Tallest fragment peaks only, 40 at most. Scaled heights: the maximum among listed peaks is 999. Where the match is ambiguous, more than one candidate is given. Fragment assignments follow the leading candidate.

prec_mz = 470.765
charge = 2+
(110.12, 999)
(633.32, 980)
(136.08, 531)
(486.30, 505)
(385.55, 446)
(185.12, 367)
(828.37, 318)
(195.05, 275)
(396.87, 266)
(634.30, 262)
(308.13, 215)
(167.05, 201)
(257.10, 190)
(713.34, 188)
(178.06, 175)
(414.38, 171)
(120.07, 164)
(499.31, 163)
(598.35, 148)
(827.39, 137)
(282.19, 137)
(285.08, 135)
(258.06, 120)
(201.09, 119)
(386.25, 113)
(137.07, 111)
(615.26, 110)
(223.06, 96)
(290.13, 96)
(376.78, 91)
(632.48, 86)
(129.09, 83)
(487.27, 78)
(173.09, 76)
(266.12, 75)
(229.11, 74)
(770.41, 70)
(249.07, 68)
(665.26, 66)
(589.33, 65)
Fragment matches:
- y1, 185.12
- y4, 486.30
- y5, 633.32
- y6, 770.41
- y6^2+, 385.55
- y7, 827.39
- y7^2+, 414.38
- b3, 308.13
- y1-H2O, 167.05
- y2-H2O, 266.12
- b3-H2O, 290.13
- Imm-H, 110.12
- Imm-F, 120.07
- y4 isotope, 487.27
- y5 isotope, 634.30
Candidate: LGHFTTVR[Label:13C(6)15N(4)]
Assignment confidence: 99%
Modifications: a heavy SILAC label on R8
Chemical formula: C36[13C]6H67N9[15N]4O11
Explained intensity: 56%
Bonds covered: 5 of 7

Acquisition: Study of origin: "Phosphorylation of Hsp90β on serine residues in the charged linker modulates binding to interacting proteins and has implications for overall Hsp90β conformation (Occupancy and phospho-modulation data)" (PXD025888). The sample derives from Homo sapiens. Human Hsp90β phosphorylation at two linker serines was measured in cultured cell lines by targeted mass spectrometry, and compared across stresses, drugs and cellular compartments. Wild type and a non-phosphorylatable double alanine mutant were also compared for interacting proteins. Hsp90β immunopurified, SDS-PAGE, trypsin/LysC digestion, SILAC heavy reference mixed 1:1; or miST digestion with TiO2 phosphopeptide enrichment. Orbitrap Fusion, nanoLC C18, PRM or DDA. Instrument: Orbitrap Fusion. MS2 resolution: low (0.5 m/z tolerance).